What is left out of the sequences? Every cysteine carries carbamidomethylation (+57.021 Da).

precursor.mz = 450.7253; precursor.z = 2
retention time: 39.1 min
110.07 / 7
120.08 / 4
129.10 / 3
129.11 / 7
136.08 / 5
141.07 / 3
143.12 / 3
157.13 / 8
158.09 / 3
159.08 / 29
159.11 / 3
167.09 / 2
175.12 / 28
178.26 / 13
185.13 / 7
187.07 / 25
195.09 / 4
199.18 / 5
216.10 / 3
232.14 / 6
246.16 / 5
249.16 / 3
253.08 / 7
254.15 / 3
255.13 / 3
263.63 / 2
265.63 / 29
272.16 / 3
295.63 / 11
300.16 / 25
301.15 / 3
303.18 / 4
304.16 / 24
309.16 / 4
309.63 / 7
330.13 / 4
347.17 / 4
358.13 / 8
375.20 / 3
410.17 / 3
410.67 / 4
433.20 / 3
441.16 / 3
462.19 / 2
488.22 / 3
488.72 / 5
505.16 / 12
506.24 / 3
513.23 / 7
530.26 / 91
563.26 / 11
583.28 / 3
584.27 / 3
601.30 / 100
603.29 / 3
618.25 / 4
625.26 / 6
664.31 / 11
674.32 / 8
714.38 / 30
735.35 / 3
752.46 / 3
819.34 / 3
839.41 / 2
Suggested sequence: DAIAPEER (99%)
PTMs: none; Formula: C37H61N11O15; Monoisotopic mass: 899.4349 Da; Matched intensity: 65%; Bonds covered: 6 of 7; Organism: Rhizobium etli; Precursor neutral mass: 899.436 Da; Order not shown by the fragments: D1-A2
Matched peaks:
ion	m/z
y(1)	175.12
y(2)	304.16
y(3)	433.20
y(4)	530.26
y(4) 2+	265.63
y(5)	601.30
y(5) 2+	301.15
y(6)	714.38
b(2)	187.07
b(3)	300.16
y(1)-NH3	158.09
y(4)-NH3	513.23
y(5)-H2O	583.28
y(5)-NH3	584.27
a(2)	159.08
a(3)	272.16
int. AI-CO	157.13
int. AI	185.13

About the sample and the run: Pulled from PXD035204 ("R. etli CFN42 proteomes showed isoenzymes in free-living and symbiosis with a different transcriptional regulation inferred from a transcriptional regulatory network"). The origin of the sample is Rhizobium etli CFN 42. The sample: strain: CFN42; material: free-living cells; setting: free-living culture; time: 6 h growth; medium: minimal medium with ammonium chloride and succinate. The protein sample was treated with trypsin for digestion. MS2 spectra: HCD, acquired on LTQ.